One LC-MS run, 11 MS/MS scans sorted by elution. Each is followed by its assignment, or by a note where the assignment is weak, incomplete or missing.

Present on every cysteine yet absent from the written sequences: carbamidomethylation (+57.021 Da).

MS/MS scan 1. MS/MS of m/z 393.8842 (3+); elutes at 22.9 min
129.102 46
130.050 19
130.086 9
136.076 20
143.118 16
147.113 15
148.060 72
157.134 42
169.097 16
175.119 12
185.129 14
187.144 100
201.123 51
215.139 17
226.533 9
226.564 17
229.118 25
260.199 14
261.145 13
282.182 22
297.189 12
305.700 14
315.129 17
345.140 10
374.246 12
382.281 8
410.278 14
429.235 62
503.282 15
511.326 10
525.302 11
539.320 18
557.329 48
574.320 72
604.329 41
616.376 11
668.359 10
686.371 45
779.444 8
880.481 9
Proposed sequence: VAETYEIAKR - probable, 90%
Molecular formula: C52H86N14O17
Intensity explained: 9%
Bonds covered: 5 of 9
Protein's organism: Fervidobacterium pennivorans
Precursor neutral mass: 1178.631 Da
Matched peaks: imm Y at 136.08, a2 at 143.12, y1 at 175.12, y3 at 374.25, y5 at 616.38, y6 at 779.44, y7 at 880.48

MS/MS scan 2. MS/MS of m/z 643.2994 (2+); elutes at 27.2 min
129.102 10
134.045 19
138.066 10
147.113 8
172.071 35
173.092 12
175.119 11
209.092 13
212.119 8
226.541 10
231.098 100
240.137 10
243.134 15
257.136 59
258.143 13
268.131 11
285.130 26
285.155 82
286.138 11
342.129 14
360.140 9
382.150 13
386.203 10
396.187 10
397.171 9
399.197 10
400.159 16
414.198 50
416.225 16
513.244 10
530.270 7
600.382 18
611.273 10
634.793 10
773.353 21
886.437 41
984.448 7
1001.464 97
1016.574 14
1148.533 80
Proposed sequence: HFDLENNPSGR - secure, 99%
Molecular formula: C54H80N18O19
Intensity explained: 42%
Bonds covered: 7 of 10
Protein's organism: Fervidobacterium pennivorans
Precursor neutral mass: 1284.584 Da
Matched peaks: y1 at 175.12, int. LE at 243.13, a2 at 257.14, b3-H2O at 382.15, y4-NH3 at 399.20, b3 at 400.16, y4 at 416.23, b4 at 513.24, y5 at 530.27, y7 at 773.35, y8 at 886.44, y9 at 1001.46, y10 at 1148.53

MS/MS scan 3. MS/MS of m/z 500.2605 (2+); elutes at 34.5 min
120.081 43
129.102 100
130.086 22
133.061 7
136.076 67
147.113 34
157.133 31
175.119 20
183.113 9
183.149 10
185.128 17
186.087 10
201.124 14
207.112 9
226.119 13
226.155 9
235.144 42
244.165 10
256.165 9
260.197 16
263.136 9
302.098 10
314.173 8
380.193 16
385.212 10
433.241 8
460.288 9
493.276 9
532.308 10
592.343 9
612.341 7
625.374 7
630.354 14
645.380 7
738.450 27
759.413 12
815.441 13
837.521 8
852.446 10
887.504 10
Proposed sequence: FSKDFDLK - probable, 90%
Molecular formula: C47H70N10O14
Intensity explained: 33%
Bonds covered: 3 of 7
Protein's organism: Fervidobacterium pennivorans
Precursor neutral mass: 998.506 Da
Matched peaks: imm F at 120.08, y1-H2O at 129.10, y1-NH3 at 130.09, y1 at 147.11, a2 at 207.11, y2 at 260.20, y7 at 852.45

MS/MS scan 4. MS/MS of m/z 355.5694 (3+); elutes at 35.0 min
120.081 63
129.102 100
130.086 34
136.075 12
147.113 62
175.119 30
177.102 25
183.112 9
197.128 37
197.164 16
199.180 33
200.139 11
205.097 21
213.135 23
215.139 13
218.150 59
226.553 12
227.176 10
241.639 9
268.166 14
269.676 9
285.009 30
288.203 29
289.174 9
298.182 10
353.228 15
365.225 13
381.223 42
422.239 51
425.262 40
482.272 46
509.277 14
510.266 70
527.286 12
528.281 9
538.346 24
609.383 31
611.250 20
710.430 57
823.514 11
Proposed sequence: KLLTALHLR - secure, 99%
Molecular formula: C49H89N15O11
Intensity explained: 22%
Bonds covered: 7 of 8
Protein's organism: Fervidobacterium pennivorans
Precursor neutral mass: 1063.686 Da
Matched peaks: y1 at 175.12, y3^2 at 213.14, y4^2 at 269.68, y2 at 288.20, y3 at 425.26, y4 at 538.35, y5 at 609.38, y6 at 710.43, y7 at 823.51

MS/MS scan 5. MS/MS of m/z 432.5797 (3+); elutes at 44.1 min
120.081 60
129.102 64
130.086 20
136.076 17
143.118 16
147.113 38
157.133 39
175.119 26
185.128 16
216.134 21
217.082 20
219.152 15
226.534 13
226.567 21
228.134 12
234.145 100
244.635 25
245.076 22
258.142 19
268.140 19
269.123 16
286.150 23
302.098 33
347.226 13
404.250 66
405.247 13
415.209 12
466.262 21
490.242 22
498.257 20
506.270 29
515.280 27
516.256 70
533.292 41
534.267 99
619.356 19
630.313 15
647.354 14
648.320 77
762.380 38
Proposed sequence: ALVQAAHM[Oxidation]LGIR - outside chance, 25%; else ALVQAAHM[Oxidation]IGIR - outside chance, 25%
Precursor neutral mass: 1294.717 Da
Matched peaks for the first candidate: a2 at 157.13, y1 at 175.12, b2 at 185.13, b5-NH3 at 466.26, y9-NH3^2 at 498.26
Probable second peptide in the scan: ERFTLDEGLSK [z=3] - y1 at 147.11, y2 at 234.15, b2 at 286.15, y3 at 347.23, y4 at 404.25, y5 at 533.29, b4 at 534.27, b5 at 647.35, y6 at 648.32, b6 at 762.38

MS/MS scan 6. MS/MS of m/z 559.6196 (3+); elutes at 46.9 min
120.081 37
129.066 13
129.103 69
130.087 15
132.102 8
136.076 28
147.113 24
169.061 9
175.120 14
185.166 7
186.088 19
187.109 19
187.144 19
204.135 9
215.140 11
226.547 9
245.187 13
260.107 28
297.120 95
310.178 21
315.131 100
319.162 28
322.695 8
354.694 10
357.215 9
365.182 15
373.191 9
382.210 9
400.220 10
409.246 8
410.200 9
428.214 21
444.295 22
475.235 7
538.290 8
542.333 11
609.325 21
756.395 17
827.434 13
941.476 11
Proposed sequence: LTKM[Oxidation]M[Oxidation]VNAFAEVYK - secure, 99%
Molecular formula: C75H121N17O22S2
Intensity explained: 37%
Bonds covered: 9 of 13
Protein's organism: Fervidobacterium pennivorans
Precursor neutral mass: 1675.837 Da
Matched peaks: imm F at 120.08, y1-H2O at 129.10, y1-NH3 at 130.09, imm Y at 136.08, y1 at 147.11, a2 at 187.14, b2 at 215.14, y2 at 310.18, y3 at 409.25, y4 at 538.29, y5 at 609.33, y6 at 756.40, y7 at 827.43, y8 at 941.48

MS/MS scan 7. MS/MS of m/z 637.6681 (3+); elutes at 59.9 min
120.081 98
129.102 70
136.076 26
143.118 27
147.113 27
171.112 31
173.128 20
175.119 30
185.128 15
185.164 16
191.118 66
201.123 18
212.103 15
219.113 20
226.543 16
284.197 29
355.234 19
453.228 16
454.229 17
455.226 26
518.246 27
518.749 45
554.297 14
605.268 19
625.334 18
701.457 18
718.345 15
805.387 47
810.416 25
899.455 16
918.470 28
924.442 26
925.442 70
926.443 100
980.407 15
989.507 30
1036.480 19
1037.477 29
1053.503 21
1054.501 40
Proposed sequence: ISSFIQQNYKVEGELR - favoured, 65%; else LGHEVIIIANDCRWSK - outside chance, 5%
Precursor neutral mass: 1909.982 Da
Matched peaks for the first candidate: imm F at 120.08, imm Y at 136.08, a2 at 173.13, y1 at 175.12, b2 at 201.12, y9^2 at 554.30, y15^2 at 899.46, b8 at 918.47
Probable second peptide in the scan: AVIALSLSCNPK [z=2] - y1 at 147.11, b2 at 171.11, b3 at 284.20, b4 at 355.23, y5 at 605.27, y7 at 805.39, y9 at 989.51

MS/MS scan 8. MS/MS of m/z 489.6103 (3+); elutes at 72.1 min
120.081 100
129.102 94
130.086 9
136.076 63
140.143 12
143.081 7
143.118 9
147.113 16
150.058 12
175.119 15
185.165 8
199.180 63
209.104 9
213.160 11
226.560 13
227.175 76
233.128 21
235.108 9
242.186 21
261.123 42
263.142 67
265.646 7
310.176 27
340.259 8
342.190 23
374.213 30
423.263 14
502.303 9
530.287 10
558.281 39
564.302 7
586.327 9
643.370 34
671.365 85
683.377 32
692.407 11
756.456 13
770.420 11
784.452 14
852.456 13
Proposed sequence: ARQMALLPYLKY - secure, 99%
Molecular formula: C69H111N17O16S
Intensity explained: 35%
Bonds covered: 7 of 11
Protein's organism: Fervidobacterium pennivorans
Precursor neutral mass: 1465.809 Da
Matched peaks: imm Y at 136.08, y2 at 310.18, y5^2 at 342.19, y3 at 423.26, int. PYLK at 502.30, a5 at 530.29, b5 at 558.28, y4 at 586.33, b11^2 at 643.37, b6 at 671.37, y5 at 683.38, a7 at 756.46, b7 at 784.45

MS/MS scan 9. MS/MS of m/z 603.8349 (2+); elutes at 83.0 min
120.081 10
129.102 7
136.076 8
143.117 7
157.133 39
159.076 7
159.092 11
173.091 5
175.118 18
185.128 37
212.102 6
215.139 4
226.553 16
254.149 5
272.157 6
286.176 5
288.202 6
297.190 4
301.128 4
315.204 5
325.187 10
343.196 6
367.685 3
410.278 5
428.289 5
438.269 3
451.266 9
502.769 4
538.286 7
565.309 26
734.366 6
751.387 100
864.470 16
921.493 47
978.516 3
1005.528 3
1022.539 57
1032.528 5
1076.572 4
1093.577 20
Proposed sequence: LATGIWNYLR - secure, 99%
Molecular formula: C57H87N15O14
Intensity explained: 84%
Bonds covered: 9 of 9
Protein's organism: Fervidobacterium pennivorans
Precursor neutral mass: 1205.655 Da
Matched peaks: imm Y at 136.08, a2 at 157.13, int. TG at 159.08, imm W at 159.09, int. AT at 173.09, y1 at 175.12, b2 at 185.13, b3 at 286.18, y2 at 288.20, int. WN at 301.13, a4 at 315.20, b4-H2O at 325.19, b4 at 343.20, y5-NH3^2 at 367.69, b5-H2O at 438.27, y3 at 451.27, y8-H2O^2 at 502.77, y9-H2O^2 at 538.29, y4 at 565.31, y5-NH3 at 734.37, y5 at 751.39, y6 at 864.47, y7 at 921.49, y8 at 1022.54, y9 at 1093.58

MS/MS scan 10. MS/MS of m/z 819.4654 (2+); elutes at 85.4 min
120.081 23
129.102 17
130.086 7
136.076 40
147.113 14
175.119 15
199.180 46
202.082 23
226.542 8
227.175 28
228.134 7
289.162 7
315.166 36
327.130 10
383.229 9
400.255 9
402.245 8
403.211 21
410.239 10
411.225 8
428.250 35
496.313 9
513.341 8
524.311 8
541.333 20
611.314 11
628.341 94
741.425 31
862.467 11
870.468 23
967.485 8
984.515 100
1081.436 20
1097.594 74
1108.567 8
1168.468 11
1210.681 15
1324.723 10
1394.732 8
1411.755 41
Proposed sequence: IISNLINEIPEINR - secure, 99%
Molecular formula: C72H124N20O23
Intensity explained: 77%
Bonds covered: 11 of 13
Protein's organism: Fervidobacterium pennivorans
Precursor neutral mass: 1636.916 Da
Matched peaks: y1 at 175.12, a2 at 199.18, int. SN at 202.08, b2 at 227.18, int. NL at 228.13, y2 at 289.16, int. ISN at 315.17, a4 at 400.26, y3 at 402.25, b4-H2O at 410.24, b4-NH3 at 411.23, b4 at 428.25, a5 at 513.34, b5-NH3 at 524.31, b5 at 541.33, y5-NH3 at 611.31, y5 at 628.34, y6 at 741.43, y7 at 870.47, y8-NH3 at 967.49, y8 at 984.52, y9 at 1097.59, y10 at 1210.68, y11 at 1324.72, y12-NH3 at 1394.73, y12 at 1411.76

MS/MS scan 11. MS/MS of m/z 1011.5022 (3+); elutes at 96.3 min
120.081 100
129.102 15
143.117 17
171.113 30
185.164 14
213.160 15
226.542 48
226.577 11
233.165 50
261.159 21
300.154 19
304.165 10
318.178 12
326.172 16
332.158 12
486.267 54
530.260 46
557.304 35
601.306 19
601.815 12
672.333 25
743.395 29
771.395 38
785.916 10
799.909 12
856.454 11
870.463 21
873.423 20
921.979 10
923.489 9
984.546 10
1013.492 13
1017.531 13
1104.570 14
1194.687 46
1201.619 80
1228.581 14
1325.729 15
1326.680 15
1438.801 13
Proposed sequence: GLEIM[Oxidation]EALIGHTSGFCVPSFVVDAPAGGGK - probable, 90%
Molecular formula: C134H210N34O42S2
Intensity explained: 57%
Bonds covered: 13 of 29
Protein's organism: Fervidobacterium pennivorans
Precursor neutral mass: 3031.485 Da
Matched peaks: imm F at 120.08, y1-H2O at 129.10, a2 at 143.12, b2 at 171.11, y3 at 261.16, b3 at 300.15, y4 at 318.18, int. PSF at 332.16, y6 at 486.27, y7 at 557.30, y13^2 at 601.31, y8 at 672.33, y9 at 771.40, y10 at 870.46, b8 at 873.42, y11 at 1017.53, y12 at 1104.57, y13 at 1201.62, y25-NH3^2 at 1228.58

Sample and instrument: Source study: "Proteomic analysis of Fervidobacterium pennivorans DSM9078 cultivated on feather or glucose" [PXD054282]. The sample analysed here came from Fervidobacterium pennivorans DSM 9078. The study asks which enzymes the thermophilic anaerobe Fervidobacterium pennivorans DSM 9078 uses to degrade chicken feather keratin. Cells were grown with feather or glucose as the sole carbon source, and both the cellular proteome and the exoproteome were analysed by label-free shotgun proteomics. The digestion used trypsin. Measurements were performed with Orbitrap Exploris 480 as the instrument.